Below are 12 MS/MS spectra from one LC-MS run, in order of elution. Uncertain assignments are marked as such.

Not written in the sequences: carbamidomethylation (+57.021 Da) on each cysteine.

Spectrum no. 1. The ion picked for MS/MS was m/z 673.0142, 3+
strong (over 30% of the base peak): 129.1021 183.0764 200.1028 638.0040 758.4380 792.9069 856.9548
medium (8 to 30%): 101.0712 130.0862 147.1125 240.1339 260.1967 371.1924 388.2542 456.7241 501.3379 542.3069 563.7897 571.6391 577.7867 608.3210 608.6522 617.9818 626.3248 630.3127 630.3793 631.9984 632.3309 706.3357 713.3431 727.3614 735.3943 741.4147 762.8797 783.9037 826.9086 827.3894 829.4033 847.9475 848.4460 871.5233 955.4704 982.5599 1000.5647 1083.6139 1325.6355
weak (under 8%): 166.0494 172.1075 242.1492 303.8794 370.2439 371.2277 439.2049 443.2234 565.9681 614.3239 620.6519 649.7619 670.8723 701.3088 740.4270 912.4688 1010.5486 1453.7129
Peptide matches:
  LEQQVDELEGALEQERK as its M+3 isotope	tentative
Annotated peaks:
m/z 129.1021: y1-H2O
m/z 147.1125: y1
m/z 542.3069: y4-H2O
m/z 130.0862: y1-NH3
m/z 101.0712: imm. Q
m/z 955.4704: b8
m/z 713.3431: b6
m/z 371.1924: b3

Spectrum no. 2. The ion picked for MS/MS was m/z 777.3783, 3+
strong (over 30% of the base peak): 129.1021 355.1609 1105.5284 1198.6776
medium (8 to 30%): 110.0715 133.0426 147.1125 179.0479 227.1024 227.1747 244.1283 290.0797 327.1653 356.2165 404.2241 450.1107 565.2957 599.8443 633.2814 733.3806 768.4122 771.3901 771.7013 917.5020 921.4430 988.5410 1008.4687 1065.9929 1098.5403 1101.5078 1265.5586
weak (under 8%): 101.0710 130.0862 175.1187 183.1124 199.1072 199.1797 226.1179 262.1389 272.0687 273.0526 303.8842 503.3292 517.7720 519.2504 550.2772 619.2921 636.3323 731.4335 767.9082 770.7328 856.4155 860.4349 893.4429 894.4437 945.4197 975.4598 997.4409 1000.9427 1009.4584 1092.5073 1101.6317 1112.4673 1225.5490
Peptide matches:
  KALQEAHQQALDDLQVEEDK + a sodium ion in place of a proton (+21.982 Da) (site open)	good
Annotated peaks:
m/z 129.1021: y1-H2O
m/z 1101.5078: y19++
m/z 771.7013: prec-NH3+++
m/z 110.0715: imm. H
m/z 244.1283: y2-H2O
m/z 1065.9929: y18++
m/z 147.1125: y1
m/z 262.1389: y2
m/z 1092.5073: b19++
m/z 101.0710: imm. Q
m/z 1112.4673: y9
m/z 130.0862: y1-NH3
m/z 1009.4584: y17++
m/z 619.2921: y5
m/z 1000.9427: y17-NH3++
m/z 945.4197: y16++
m/z 1225.5490: y10
m/z 856.4155: b15++
m/z 183.1124: b2-NH3
m/z 860.4349: y7
m/z 517.7720: b9++
m/z 975.4598: y8

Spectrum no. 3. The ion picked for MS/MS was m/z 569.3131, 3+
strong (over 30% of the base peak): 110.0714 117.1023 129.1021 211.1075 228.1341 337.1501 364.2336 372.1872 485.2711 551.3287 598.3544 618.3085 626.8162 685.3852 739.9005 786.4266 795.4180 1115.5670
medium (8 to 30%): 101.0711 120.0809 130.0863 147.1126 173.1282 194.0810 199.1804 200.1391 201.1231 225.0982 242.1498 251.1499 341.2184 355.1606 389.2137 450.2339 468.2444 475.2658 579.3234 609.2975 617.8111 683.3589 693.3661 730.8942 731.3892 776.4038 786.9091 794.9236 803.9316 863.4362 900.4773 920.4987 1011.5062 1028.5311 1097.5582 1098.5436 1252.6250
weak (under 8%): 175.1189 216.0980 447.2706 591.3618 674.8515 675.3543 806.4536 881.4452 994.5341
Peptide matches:
  VQLLHSQNTSLIN(-17.03)QK	tentative
  VQLLHSQNTSLINQ(-17.03)K	speculative
The site of the modification is ambiguous.
Annotated peaks (top candidate):
m/z 228.1341: b2
m/z 485.2711: y4
m/z 685.3852: y6
m/z 626.8162: y11++
m/z 1115.5670: y10
m/z 110.0714: imm. H
m/z 598.3544: y5
m/z 795.4180: y14-NH3++
m/z 372.1872: y3
m/z 211.1075: b2-NH3
m/z 129.1021: y1-H2O
m/z 364.2336: internal LLH
m/z 739.9005: y13++
m/z 618.3085: y11-NH3++
m/z 900.4773: y8
m/z 468.2444: y4-NH3
m/z 617.8111: y11-H2O++
m/z 355.1606: y3-NH3
m/z 251.1499: internal LH
m/z 731.3892: y13-NH3++
m/z 794.9236: y14-H2O++
m/z 1098.5436: y10-NH3
m/z 341.2184: b3
m/z 1011.5062: y9-NH3
m/z 683.3589: y12++
m/z 1252.6250: y11
m/z 225.0982: internal HS
m/z 1028.5311: y9
m/z 1097.5582: y10-H2O
m/z 920.4987: b8
m/z 200.1391: a2
m/z 201.1231: internal SL
m/z 130.0863: y1-NH3
m/z 730.8942: y13-H2O++
m/z 173.1282: internal SL-CO
m/z 803.9316: y14++
m/z 242.1498: internal QL
m/z 147.1126: y1
m/z 101.0711: imm. Q
m/z 675.3543: y12-NH3++ isotope
m/z 591.3618: b5
m/z 674.8515: y12-NH3++
m/z 216.0980: internal SQ
m/z 806.4536: b7

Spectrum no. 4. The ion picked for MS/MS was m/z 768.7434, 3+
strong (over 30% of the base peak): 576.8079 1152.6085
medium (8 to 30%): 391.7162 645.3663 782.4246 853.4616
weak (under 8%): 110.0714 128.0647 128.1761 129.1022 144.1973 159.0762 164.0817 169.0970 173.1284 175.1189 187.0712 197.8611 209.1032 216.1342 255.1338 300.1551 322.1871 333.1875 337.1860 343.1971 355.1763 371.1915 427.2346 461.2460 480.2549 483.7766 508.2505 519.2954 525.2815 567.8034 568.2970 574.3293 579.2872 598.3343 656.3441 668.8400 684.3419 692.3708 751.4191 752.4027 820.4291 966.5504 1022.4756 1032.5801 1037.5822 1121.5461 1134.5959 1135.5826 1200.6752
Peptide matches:
  LAEQHRQIEETLAHFHLTK as its M+3 isotope	good
Modified residues: none; Molecular formula: C102H161N31O30; Share of listed intensity explained: 23%
Annotated peaks:
m/z 782.4246: y6
m/z 645.3663: y5
m/z 391.7162: y6++
m/z 853.4616: y7
m/z 427.2346: y7++
m/z 483.7766: y8++
m/z 579.2872: b5
m/z 110.0714: imm. H
m/z 480.2549: b8-NH3++
m/z 371.1915: internal QIE
m/z 129.1022: y1-H2O
m/z 966.5504: y8
m/z 322.1871: internal LAH

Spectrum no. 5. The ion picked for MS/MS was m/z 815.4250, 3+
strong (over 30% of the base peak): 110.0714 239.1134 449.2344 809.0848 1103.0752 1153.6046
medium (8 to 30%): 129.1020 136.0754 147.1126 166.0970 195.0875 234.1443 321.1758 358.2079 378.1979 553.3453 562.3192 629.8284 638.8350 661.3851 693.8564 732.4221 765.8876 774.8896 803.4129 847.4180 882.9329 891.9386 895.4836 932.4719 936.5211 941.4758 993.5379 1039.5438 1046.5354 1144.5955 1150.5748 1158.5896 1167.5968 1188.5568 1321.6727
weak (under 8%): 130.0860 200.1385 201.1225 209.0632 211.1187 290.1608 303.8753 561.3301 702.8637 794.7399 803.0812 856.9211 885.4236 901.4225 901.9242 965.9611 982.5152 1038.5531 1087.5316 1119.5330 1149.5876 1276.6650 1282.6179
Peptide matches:
  HTLTVREVGPADQGSYAVIAGSSK as its M+1 isotope	firm
Modified residues: none; Molecular formula: C105H171N31O36; Share of listed intensity explained: 78%
Annotated peaks:
m/z 110.0714: imm. H
m/z 809.0848: prec-H2O+++
m/z 239.1134: b2
m/z 1103.0752: y22++
m/z 449.2344: y5
m/z 1153.6046: y23++
m/z 562.3192: y6
m/z 1039.5438: y11
m/z 129.1020: y1-H2O
m/z 378.1979: y4
m/z 234.1443: y2
m/z 941.4758: b18++
m/z 891.9386: b17++
m/z 638.8350: b12++
m/z 882.9329: b17-H2O++
m/z 765.8876: b15-H2O++
m/z 1167.5968: y12
m/z 147.1126: y1
m/z 732.4221: y8
m/z 1046.5354: y21++
m/z 1150.5748: y12-NH3
m/z 629.8284: b12-H2O++
m/z 661.3851: y7
m/z 136.0754: imm. Y
m/z 895.4836: y9
m/z 321.1758: y3
m/z 993.5379: b9
m/z 936.5211: b8
m/z 932.4719: b18-H2O++
m/z 774.8896: b15++
m/z 693.8564: b13-H2O++
m/z 847.4180: b16-H2O++
m/z 211.1187: a2
m/z 1282.6179: y13
m/z 130.0860: y1-NH3
m/z 982.5152: y10
m/z 1276.6650: b12
m/z 702.8637: b13++
m/z 1149.5876: y12-H2O
m/z 201.1225: internal TV

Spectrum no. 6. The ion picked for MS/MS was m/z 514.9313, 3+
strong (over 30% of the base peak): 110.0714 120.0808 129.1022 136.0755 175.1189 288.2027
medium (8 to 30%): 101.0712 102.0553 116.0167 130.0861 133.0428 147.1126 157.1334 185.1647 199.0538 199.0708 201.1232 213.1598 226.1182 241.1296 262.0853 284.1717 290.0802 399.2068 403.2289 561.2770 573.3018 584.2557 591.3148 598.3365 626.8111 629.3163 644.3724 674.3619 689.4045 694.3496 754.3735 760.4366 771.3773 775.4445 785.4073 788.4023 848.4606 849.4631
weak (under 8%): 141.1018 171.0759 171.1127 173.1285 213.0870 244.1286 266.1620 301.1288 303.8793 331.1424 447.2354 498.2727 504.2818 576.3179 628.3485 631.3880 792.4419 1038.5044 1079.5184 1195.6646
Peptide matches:
  KFDLSYNLNYHK as its M+1 isotope	firm
Modified residues: none; Molecular formula: C72H104N18O20; Share of listed intensity explained: 42%
Annotated peaks:
m/z 136.0755: imm. Y
m/z 129.1022: y1-H2O
m/z 120.0808: imm. F
m/z 110.0714: imm. H
m/z 147.1126: y1
m/z 561.2770: y4
m/z 284.1717: y2
m/z 674.3619: y5
m/z 788.4023: y6
m/z 591.3148: b5
m/z 130.0861: y1-NH3
m/z 573.3018: b5-H2O
m/z 754.3735: b6
m/z 771.3773: y6-NH3
m/z 266.1620: y2-H2O
m/z 447.2354: y3
m/z 504.2818: b4
m/z 244.1286: b4-NH3++
m/z 1038.5044: y8

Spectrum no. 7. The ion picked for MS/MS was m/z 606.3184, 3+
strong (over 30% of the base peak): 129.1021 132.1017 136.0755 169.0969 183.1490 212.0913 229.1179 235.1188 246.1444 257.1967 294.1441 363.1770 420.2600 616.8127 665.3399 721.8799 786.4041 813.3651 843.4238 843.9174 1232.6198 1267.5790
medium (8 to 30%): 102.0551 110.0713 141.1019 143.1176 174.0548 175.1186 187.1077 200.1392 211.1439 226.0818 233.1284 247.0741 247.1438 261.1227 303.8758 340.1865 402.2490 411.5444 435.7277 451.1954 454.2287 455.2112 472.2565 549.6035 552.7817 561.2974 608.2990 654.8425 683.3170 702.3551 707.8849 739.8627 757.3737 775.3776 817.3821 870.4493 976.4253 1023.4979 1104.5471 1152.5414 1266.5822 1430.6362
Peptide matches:
  KKYPYW(+3.99)PHQPIENL	good
Modified residues: oxidation to kynurenine on W6; Molecular formula: C87H125N21O22; Share of listed intensity explained: 59%
Annotated peaks:
m/z 616.8127: b9++
m/z 129.1021: b2++
m/z 132.1017: y1
m/z 420.2600: b3
m/z 363.1770: internal PHQ
m/z 1232.6198: b9
m/z 235.1188: internal PH
m/z 813.3651: internal PYW(+3.99)PHQ
m/z 136.0755: imm. Y
m/z 229.1179: y2-NH3
m/z 246.1444: y2
m/z 786.4041: b12++
m/z 665.3399: b10++
m/z 257.1967: b2
m/z 183.1490: internal PI-CO
m/z 843.4238: b13++
m/z 721.8799: b11++
m/z 870.4493: b6
m/z 211.1439: internal PI
m/z 402.2490: b3-H2O
m/z 702.3551: internal PHQPIE
m/z 340.1865: internal PIE
m/z 435.7277: b6++
m/z 454.2287: internal PIEN
m/z 102.0551: imm. E
m/z 608.2990: b9-NH3++
m/z 233.1284: internal YP-CO
m/z 552.7817: b8++
m/z 261.1227: internal YP
m/z 110.0713: imm. H
m/z 451.1954: internal PYW(+3.99)

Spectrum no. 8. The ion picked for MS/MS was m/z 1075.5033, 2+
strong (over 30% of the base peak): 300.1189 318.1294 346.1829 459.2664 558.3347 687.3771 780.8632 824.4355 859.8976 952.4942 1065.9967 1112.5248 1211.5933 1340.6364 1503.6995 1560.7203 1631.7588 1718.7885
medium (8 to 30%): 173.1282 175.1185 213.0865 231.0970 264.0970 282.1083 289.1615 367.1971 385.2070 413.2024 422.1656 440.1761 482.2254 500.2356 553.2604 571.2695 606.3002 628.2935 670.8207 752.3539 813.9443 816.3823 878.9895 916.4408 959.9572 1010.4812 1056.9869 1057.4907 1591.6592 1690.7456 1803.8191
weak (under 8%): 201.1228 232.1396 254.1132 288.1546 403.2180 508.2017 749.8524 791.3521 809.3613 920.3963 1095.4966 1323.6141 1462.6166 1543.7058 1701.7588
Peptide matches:
  ETSISAGYEVCQHEVLGGGR as its M+1 isotope	firm
Modified residues: only the fixed ones; Molecular formula: C89H141N27O33S; Share of listed intensity explained: 88%
Annotated peaks:
m/z 1560.7203: y14
m/z 1112.5248: y10
m/z 346.1829: y4
m/z 1340.6364: y12
m/z 1718.7885: y16
m/z 1211.5933: y11
m/z 459.2664: y5
m/z 300.1189: b3-H2O
m/z 859.8976: y16++
m/z 824.4355: y8
m/z 1631.7588: y15
m/z 1065.9967: prec-H2O++
m/z 558.3347: y6
m/z 687.3771: y7
m/z 1503.6995: y13
m/z 780.8632: y14++
m/z 952.4942: y9
m/z 318.1294: b3
m/z 413.2024: b4-H2O
m/z 816.3823: y15++
m/z 959.9572: y18++
m/z 628.2935: b7-H2O
m/z 500.2356: b5-H2O
m/z 1690.7456: b15
m/z 916.4408: y17++
m/z 289.1615: y3
m/z 1591.6592: b14
m/z 1803.8191: b16
m/z 752.3539: y13++
m/z 670.8207: y12++
m/z 173.1282: internal SI-CO
m/z 231.0970: b2
m/z 606.3002: y11++
m/z 175.1185: y1
m/z 213.0865: b2-H2O
m/z 571.2695: b6-H2O
m/z 1010.4812: y19++
m/z 791.3521: b8-H2O
m/z 201.1228: internal SI
m/z 920.3963: b9-H2O
m/z 288.1546: internal SIS
m/z 1462.6166: b13
m/z 232.1396: y2
m/z 1323.6141: y12-NH3
m/z 1095.4966: y10-NH3
m/z 1543.7058: y14-NH3
m/z 809.3613: b8
m/z 1701.7588: y16-NH3

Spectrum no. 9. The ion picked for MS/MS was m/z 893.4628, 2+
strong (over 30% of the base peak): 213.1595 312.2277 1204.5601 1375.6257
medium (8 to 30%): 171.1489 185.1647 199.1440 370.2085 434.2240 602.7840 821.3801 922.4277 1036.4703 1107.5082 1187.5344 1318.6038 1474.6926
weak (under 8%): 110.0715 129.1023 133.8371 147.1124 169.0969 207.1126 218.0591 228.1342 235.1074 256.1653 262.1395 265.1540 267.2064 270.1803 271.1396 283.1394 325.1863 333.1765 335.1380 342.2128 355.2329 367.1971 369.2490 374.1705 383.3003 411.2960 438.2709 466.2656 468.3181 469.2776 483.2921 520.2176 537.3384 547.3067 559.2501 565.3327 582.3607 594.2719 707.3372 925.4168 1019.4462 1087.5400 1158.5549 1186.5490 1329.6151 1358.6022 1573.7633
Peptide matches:
  VIVVGNPANTNCLTAS(+27.99)K	good
Modified residues: formylation on S16; Molecular formula: C75H128N22O26S; Share of listed intensity explained: 84%
Annotated peaks:
m/z 1204.5601: y11
m/z 213.1595: b2
m/z 312.2277: b3
m/z 1375.6257: y13
m/z 185.1647: a2
m/z 602.7840: y11++
m/z 1036.4703: y9
m/z 1318.6038: y12
m/z 1474.6926: y14
m/z 922.4277: y8
m/z 1107.5082: y10
m/z 821.3801: y7
m/z 434.2240: y4
m/z 171.1489: internal VV-CO
m/z 199.1440: internal VV
m/z 370.2085: internal VVGN
m/z 1187.5344: y11-NH3
m/z 707.3372: y6
m/z 369.2490: internal IVVG
m/z 271.1396: internal VGN
m/z 1573.7633: y15
m/z 1358.6022: y13-NH3
m/z 333.1765: y3
m/z 565.3327: b6-NH3
m/z 169.0969: internal PA
m/z 256.1653: internal VVG
m/z 547.3067: y5
m/z 129.1023: y1-H2O
m/z 594.2719: y11-NH3++
m/z 1186.5490: y11-H2O
m/z 582.3607: b6
m/z 262.1395: y2
m/z 147.1124: y1
m/z 283.1394: internal NPA
m/z 411.2960: b4
m/z 468.3181: b5
m/z 383.3003: a4
m/z 1019.4462: y9-NH3

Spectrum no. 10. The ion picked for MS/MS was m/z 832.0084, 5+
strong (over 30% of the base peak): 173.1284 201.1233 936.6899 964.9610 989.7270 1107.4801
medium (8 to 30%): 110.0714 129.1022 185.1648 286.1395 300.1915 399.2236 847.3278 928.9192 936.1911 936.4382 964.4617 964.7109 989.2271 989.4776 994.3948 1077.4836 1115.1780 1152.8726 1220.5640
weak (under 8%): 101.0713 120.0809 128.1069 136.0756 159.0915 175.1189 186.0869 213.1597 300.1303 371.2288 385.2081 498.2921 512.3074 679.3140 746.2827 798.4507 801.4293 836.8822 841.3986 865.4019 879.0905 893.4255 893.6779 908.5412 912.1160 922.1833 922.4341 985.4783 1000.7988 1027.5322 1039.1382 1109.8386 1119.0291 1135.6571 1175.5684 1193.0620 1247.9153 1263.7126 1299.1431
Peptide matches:
  TVVLGDLLIDDKDTVRGQEETPSWEHILFTCCHNR as its M+2 isotope	firm
Modified residues: only the fixed ones; Molecular formula: C179H281N51O59S2; Share of listed intensity explained: 54%
Annotated peaks:
m/z 173.1284: a2
m/z 201.1233: b2
m/z 1107.4801: y8
m/z 994.3948: y7
m/z 300.1915: b3
m/z 286.1395: internal LGD
m/z 110.0714: imm. H
m/z 185.1648: internal VL-CO
m/z 1115.1780: y27+++
m/z 1077.4836: y26+++
m/z 399.2236: internal LGDL
m/z 847.3278: y6
m/z 1220.5640: y9
m/z 1152.8726: y28+++
m/z 928.9192: y14++
m/z 101.0713: imm. Q
m/z 679.3140: y10++
m/z 213.1597: internal VL
m/z 1247.9153: y31+++
m/z 159.0915: imm. W
m/z 1039.1382: y25+++
m/z 385.2081: internal VLGD
m/z 746.2827: y5
m/z 120.0809: imm. F
m/z 1000.7988: y24+++
m/z 175.1189: y1
m/z 836.8822: y12++
m/z 186.0869: internal GQ

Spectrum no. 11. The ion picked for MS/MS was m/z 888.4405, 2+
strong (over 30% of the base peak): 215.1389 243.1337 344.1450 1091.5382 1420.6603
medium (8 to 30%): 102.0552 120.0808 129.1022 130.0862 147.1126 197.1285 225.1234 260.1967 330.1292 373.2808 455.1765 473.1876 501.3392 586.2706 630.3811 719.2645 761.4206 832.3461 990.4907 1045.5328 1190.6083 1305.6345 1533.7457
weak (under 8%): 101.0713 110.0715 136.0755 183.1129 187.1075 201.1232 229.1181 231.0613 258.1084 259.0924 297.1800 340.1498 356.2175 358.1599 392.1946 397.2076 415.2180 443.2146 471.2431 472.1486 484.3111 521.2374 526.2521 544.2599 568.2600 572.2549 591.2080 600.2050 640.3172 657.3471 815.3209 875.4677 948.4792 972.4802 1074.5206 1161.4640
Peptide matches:
  LELDDVTS(+27.99)NMEQIIK	good
Modified residues: formylation on S8; Molecular formula: C75H126N18O29S; Share of listed intensity explained: 82%
Annotated peaks:
m/z 243.1337: b2
m/z 1091.5382: y9
m/z 215.1389: a2
m/z 344.1450: internal LDD
m/z 1420.6603: y12
m/z 990.4907: y8
m/z 1305.6345: y11
m/z 1190.6083: y10
m/z 129.1022: y1-H2O
m/z 1533.7457: y13
m/z 147.1126: y1
m/z 501.3392: y4
m/z 260.1967: y2
m/z 630.3811: y5
m/z 102.0552: imm. E
m/z 130.0862: y1-NH3
m/z 373.2808: y3
m/z 473.1876: internal ELDD
m/z 225.1234: b2-H2O
m/z 330.1292: internal DDV
m/z 586.2706: b5
m/z 761.4206: y6
m/z 229.1181: internal LD
m/z 875.4677: y7
m/z 356.2175: b3
m/z 443.2146: internal LDDV
m/z 201.1232: internal VT
m/z 340.1498: internal ELD-H2O
m/z 972.4802: y8-H2O
m/z 183.1129: internal VT-H2O
m/z 471.2431: b4
m/z 484.3111: y4-NH3
m/z 568.2600: b5-H2O
m/z 101.0713: imm. Q
m/z 358.1599: internal ELD
m/z 1074.5206: y9-NH3
m/z 258.1084: internal EQ
m/z 231.0613: internal DD

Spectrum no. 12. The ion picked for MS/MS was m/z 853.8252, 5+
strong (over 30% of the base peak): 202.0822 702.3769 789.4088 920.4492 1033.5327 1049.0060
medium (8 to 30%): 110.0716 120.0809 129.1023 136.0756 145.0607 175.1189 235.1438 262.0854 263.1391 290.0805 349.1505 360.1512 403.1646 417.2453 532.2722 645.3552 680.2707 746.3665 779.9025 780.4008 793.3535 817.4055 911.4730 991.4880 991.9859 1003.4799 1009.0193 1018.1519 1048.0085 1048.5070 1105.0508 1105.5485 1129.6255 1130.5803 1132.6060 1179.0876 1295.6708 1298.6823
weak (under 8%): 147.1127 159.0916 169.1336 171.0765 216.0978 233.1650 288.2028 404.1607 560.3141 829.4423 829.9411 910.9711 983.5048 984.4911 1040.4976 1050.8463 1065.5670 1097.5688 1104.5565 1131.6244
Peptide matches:
  GSNTCELIFEDCKIPAANILGHENKGVYVLMSGLDLER as its M+2 isotope	good
Modified residues: only the fixed ones; Molecular formula: C184H296N50O60S3; Share of listed intensity explained: 54%
Annotated peaks:
m/z 789.4088: y7
m/z 920.4492: y8
m/z 1033.5327: y9
m/z 702.3769: y6
m/z 202.0822: internal SN
m/z 120.0809: imm. F
m/z 1298.6823: y24++
m/z 136.0756: imm. Y
m/z 532.2722: y4
m/z 417.2453: y3
m/z 403.1646: internal CEL
m/z 262.0854: internal TC
m/z 360.1512: b4
m/z 1009.0193: y18++
m/z 175.1189: y1
m/z 1132.6060: y10
m/z 645.3552: y5
m/z 1295.6708: y11
m/z 145.0607: b2
m/z 290.0805: internal CE
m/z 263.1391: internal VY
m/z 110.0716: imm. H
m/z 235.1438: internal VY-CO
m/z 216.0978: internal NT
m/z 404.1607: internal DCK

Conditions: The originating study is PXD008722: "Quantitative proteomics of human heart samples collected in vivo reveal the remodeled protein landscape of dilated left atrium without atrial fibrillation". The sample under study is from Homo sapiens. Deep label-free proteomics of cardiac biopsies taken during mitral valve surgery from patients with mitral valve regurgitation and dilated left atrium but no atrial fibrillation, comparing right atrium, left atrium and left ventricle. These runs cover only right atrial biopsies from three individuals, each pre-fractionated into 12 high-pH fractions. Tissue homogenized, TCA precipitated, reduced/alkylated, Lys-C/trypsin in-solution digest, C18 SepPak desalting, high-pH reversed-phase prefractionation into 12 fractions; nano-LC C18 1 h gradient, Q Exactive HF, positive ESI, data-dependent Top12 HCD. Conditions of this sample: material: right atrium biopsy; clinical group: mitral valve regurgitation; fraction: 4. Protease for the digest: trypsin. Tandem mass spectra were obtained by HCD.